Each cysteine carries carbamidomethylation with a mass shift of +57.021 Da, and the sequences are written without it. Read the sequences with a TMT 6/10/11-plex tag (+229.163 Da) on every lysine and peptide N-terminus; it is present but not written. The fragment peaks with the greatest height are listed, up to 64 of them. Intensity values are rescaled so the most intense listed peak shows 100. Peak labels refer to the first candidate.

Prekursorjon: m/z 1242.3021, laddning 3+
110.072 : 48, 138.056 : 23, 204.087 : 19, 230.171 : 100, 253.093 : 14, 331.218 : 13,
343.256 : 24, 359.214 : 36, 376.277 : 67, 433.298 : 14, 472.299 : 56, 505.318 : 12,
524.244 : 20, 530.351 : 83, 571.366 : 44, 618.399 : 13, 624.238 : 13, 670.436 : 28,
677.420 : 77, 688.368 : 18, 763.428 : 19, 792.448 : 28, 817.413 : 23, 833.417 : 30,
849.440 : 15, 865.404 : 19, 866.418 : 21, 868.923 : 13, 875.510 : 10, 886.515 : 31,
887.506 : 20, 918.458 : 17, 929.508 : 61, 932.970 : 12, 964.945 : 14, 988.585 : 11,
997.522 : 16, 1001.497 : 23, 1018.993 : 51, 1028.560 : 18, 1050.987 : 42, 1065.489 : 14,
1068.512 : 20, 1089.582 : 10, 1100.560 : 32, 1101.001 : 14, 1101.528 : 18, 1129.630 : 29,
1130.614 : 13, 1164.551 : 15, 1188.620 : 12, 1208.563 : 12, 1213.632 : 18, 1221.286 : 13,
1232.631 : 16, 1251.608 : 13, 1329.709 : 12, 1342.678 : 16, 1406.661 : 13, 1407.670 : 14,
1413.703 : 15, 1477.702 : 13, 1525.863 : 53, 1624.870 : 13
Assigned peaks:
- intact tag, 230.171
- y3, 530.351
- y4, 677.420
- y1, 376.277
- y6, 929.508
- b2, 472.299
- y12, 1525.863
- Imm-H, 110.072
- b17^2, 1050.987
- y8, 1129.630
- y5, 792.448
- b1, 343.256
- b5, 817.413
- b7-64, 1001.497
- b13^2, 865.404
- y12^2, 763.428
- y7, 1028.560
- b4, 688.368
- b6, 918.458
- b8, 1164.551
- b15^2, 964.945
- y2, 433.298
- int. HD, 253.093
- b7, 1065.489
Best hit: LESEETM(ox)VLEAHDAQGDVPVTVTVHDFPGK
How sure: 0.99
Formula: C157[13C]8H260N38[15N]2O55S
Share of listed intensity explained: 54%
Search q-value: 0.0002
Neutral mass: 3723.884 Da
Order taken from the database: S3-E4, L9-D13, A14-Q15, G16-D17, P19-V22

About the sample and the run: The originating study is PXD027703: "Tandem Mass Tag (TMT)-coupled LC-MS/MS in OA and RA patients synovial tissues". Species: Homo sapiens. Synovial tissue lysed in SDT buffer (SDS, Tris, DTT), trypsin digestion, TMT labelling, high pH reversed-phase fractionation into fractions, LC-MS/MS on Q Exactive. Recorded for this sample: run type: fraction series; material: synovial tissue; mixed groups: rheumatoid arthritis pools and osteoarthritis pools; extract: high pH reversed-phase peptide fraction. enzyme=trypsin. The instrument in this experiment was Q Exactive; ions were fragmented by HCD.